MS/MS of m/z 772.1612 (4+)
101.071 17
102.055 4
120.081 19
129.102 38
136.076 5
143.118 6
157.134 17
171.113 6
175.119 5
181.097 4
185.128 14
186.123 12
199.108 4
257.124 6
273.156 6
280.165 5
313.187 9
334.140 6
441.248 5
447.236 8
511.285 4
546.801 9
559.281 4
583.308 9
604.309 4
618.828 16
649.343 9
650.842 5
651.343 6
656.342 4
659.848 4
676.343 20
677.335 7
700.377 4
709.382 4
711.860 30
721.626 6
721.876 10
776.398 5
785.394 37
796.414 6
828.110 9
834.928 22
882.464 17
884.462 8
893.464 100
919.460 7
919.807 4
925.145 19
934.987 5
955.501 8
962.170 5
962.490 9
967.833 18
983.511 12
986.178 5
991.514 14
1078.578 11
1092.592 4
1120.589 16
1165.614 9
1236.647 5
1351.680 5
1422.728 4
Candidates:
#1 LAQQYGVRGFPTVVFADASGKPFGGFVGGR: very high, 99%
Mods: none; Formula: C143H213N39O38; Monoisotopic mass: 3084.5934 Da; Error: +7.2 ppm; Intensity explained: 80%; Protein: Thioredoxin domain (Amuc_0147, B2ULU7); Order not fixed by the main ion series: G6-F10, G24-G29
Annotation:
ion	m/z
immonium Q	101.071
immonium F	120.081
immonium Y	136.076
a2	157.134
internal PT-CO	171.113
y1	175.119
internal PT-H2O	181.097
b2	185.128
internal GK	186.123
internal PT	199.108
internal QQ	257.124
internal SGK	273.156
b3	313.187
internal FAD	334.140
b4	441.248
y9 2+	447.236
y10 2+	511.285
y12 2+	583.308
b5	604.309
y13 2+	618.828
y7	649.343
b12-H2O 2+	650.842
b12-NH3 2+	651.343
b12 2+	659.848
y14 2+	676.343
b13-H2O 2+	700.377
b13 2+	709.382
y15 2+	711.860
y16 2+	785.394
y8	796.414
y25 3+	828.110
y17 2+	834.928
y26 3+	882.464
y18 2+	884.462
y9	893.464
y27 3+	925.145
y19 2+	934.987
y28 3+	967.833
y20 2+	983.511
y29 3+	991.514
y11	1078.578
a10	1092.592
b10	1120.589
y12	1165.614
y13	1236.647
y14	1351.680

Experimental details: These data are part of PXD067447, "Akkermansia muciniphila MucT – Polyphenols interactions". The specimen is from Akkermansia muciniphila ATCC BAA-835. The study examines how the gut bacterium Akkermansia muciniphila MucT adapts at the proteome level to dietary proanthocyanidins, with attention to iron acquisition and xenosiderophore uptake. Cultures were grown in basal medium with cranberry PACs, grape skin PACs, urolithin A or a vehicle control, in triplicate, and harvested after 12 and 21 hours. Sample details: strain: MucT (ATCC BAA-835); material: cells; medium: basal medium; treatment: vehicle control; time: 12 h. Enzyme: trypsin. Run on Orbitrap Exploris 480, fragmented with HCD.